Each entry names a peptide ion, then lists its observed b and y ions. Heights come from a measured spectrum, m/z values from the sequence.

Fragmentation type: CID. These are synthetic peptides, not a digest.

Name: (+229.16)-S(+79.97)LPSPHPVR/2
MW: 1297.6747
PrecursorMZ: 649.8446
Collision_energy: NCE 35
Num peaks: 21
274.187 20 y2
346.696 10 y6(2+)
371.240 340 y3
395.222 30 y7(2+)
397.169 340 b1
451.764 30 y8(2+)
464.728 50 b6(2+)
508.299 100 y4
510.253 140 b2
513.255 120 b7(2+)
562.789 170 b8(2+)
605.352 789 y5
607.305 300 b3
692.384 80 y6
694.337 80 b4
789.437 999 y7
791.390 50 b5
902.521 529 y8
928.449 180 b6
1025.502 150 b7
1124.570 230 b8

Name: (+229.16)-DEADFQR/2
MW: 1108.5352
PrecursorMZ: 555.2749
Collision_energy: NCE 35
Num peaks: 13
175.119 70 y1
303.178 30 y2
345.197 200 b1
383.180 20 y6(2+)
450.246 909 y3
474.240 90 b2
545.277 290 b3
565.273 10 y4
636.310 70 y5
660.304 999 b4
765.353 170 y6
807.372 110 b5
935.431 130 b6

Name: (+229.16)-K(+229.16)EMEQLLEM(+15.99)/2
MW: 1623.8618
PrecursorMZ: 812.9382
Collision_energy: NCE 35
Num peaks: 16
295.096 10 y2
408.180 10 y3
488.781 50 b4(2+)
521.264 10 y4
552.810 180 b5(2+)
587.428 30 b1
609.352 460 b6(2+)
665.894 509 b7(2+)
716.471 90 b2
730.415 999 b8(2+)
847.511 20 b3
976.554 60 b4
1104.612 60 b5
1217.696 80 b6
1330.781 110 b7
1459.823 20 b8

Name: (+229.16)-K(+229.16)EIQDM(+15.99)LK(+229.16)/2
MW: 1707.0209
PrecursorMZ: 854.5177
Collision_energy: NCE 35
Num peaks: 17
376.276 130 y1
489.360 60 y2
536.824 50 b5(2+)
587.428 120 b1
610.341 10 b6(2+)
636.395 490 y3
666.883 30 b7(2+)
716.471 160 b2
751.422 50 y4
829.555 90 b3
879.481 20 y5
957.613 70 b4
992.565 80 y6
1072.640 999 b5
1121.607 60 y7
1219.676 30 b6
1332.760 110 b7

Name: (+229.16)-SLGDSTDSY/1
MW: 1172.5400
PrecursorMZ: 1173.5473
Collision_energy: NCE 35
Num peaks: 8
430.286 50 b2
487.308 40 b3
602.335 509 b4
689.367 60 b5
790.414 70 b6
857.352 30 y8
905.441 999 b7
992.473 180 b8

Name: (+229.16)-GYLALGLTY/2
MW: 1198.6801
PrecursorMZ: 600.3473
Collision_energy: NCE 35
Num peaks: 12
182.081 71 y1
283.129 500 y2
396.213 36 y3
453.234 214 y4
563.339 107 b3
566.318 107 y5
634.376 143 b4
637.356 71 y6
747.460 285 b5
804.482 143 b6
917.566 999 b7
1018.613 107 b8